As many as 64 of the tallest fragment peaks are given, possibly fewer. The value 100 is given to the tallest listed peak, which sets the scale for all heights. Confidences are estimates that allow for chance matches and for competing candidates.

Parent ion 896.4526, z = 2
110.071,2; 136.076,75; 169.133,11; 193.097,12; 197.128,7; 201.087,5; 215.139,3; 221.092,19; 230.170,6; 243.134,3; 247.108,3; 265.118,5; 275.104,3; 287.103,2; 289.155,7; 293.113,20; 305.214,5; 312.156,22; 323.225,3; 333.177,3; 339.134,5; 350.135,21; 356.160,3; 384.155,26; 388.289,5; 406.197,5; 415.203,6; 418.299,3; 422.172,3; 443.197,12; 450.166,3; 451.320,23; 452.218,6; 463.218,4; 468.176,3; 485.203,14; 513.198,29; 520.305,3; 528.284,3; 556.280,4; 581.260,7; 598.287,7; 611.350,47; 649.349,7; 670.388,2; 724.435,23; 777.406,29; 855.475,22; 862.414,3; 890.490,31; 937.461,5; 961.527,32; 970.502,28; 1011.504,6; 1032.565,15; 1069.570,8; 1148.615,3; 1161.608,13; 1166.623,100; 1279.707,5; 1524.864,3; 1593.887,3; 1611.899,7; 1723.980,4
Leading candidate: YGYEIPVDMLC[Carbamidomethyl]K[TMTpro] [0.99]
Mods: carbamidomethylation on C11 and a TMTpro tag on K12 | Elemental formula: C75[13C]7H127N15[15N]2O23S2 | Monoisotopic mass: 1790.8908 Da | Matched intensity: 73% | Cleavages seen: 10 of 11 | Protein: Proteasome subunit alpha type-6 (Psma6, P60901) | Observed mass: 1790.891 Da | Residues whose order the peaks leave open: Y1-G2
Annotated peaks:
* 136.076 = imm Y
* 169.133 = int PV-CO
* 193.097 = a2
* 197.128 = int PV
* 215.139 = int EI-CO
* 221.092 = b2
* 243.134 = int EI
* 265.118 = int YE-CO
* 275.104 = int YE-H2O
* 293.113 = int YE
* 305.214 = cleaved tag
* 312.156 = int PVD
* 350.135 = int GYE
* 356.160 = a3
* 384.155 = b3
* 406.197 = int YEI
* 443.197 = int PVDM
* 451.320 = y1
* 463.218 = int GYEI
* 485.203 = a4
* 513.198 = b4
* 556.280 = int PVDML
* 611.350 = y2
* 724.435 = y3
* 777.406 = y10-H2O(2+)
* 855.475 = y4
* 970.502 = y5
* 1069.570 = y6
* 1148.615 = y7-H2O
* 1166.623 = y7
* 1279.707 = y8

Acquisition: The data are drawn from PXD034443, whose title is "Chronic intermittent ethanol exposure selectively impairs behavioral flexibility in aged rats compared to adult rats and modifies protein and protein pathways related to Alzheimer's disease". Organism(s): Rattus norvegicus. Conditions of this sample: material: hippocampus; time: young adult (8 weeks old at start); tmt mix: ethanol gavage and water gavage rats; fraction: 21. The peptides come from proteins digested with trypsin. Source instrument: Q Exactive HF.